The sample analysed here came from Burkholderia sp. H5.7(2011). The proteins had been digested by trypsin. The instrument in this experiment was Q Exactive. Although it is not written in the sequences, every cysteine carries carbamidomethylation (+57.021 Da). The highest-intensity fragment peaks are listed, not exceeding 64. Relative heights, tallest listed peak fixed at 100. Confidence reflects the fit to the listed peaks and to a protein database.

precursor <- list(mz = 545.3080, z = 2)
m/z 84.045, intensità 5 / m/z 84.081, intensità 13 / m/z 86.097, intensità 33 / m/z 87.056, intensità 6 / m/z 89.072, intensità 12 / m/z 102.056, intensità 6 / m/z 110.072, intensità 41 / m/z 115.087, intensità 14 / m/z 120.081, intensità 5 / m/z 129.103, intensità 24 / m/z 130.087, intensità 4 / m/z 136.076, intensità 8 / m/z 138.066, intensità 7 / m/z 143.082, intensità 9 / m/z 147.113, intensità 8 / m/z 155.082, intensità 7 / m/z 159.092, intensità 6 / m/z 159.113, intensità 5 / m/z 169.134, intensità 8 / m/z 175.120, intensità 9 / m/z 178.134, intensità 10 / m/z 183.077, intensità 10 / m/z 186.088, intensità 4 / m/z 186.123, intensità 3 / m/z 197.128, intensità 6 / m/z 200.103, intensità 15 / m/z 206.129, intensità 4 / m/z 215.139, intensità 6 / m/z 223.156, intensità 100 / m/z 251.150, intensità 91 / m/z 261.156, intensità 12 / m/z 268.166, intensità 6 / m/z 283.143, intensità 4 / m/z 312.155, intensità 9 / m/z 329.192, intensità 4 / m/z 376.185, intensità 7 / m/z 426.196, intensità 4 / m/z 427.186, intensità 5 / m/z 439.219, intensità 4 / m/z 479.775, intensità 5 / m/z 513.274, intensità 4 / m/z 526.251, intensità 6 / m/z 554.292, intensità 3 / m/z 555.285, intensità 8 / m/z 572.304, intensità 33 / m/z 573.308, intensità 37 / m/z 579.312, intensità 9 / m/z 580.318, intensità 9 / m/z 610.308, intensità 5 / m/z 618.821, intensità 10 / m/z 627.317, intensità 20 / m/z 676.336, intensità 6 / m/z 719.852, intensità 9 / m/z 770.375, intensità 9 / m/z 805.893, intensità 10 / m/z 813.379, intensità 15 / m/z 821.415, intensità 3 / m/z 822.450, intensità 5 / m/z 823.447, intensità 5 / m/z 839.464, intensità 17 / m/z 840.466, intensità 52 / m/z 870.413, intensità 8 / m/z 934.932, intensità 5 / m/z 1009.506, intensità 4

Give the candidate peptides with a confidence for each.
* HLPGIPVDNK: 99%

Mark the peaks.
147.113,y1
261.156,y2
376.185,y3
572.304,y5
839.464,y8
251.150,b2
129.103,y1-H2O
130.087,y1-NH3
554.292,y5-H2O
223.156,a2
155.082,internal-PG
169.134,internal-PV-CO
197.128,internal-PV
268.166,internal-LPG
312.155,internal-PVD
426.196,internal-PVDN
579.312,internal-PGIPVD
84.081,Imm-K-NH3
86.097,Imm-L/I
87.056,Imm-N
110.072,Imm-H

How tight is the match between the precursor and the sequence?
m/z calculated: 545.3062. Resulting error: +3.3 ppm.